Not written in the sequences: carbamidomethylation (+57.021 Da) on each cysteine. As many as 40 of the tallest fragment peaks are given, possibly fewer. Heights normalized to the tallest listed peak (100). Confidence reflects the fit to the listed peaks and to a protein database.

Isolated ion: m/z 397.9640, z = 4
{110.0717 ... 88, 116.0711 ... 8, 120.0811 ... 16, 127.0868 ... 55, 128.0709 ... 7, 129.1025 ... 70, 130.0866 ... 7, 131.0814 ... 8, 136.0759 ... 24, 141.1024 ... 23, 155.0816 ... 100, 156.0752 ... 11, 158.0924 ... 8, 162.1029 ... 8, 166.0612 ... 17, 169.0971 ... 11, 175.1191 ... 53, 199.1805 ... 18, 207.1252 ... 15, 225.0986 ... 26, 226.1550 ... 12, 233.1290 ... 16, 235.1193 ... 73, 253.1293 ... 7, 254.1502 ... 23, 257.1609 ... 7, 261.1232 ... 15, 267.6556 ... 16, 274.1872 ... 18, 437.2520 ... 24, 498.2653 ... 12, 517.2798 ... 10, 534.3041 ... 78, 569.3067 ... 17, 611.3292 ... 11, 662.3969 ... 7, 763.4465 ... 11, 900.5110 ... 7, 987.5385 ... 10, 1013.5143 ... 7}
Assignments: none
First choice: no peptide assigned

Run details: Cleaved with trypsin. The data were collected using HCD fragmentation.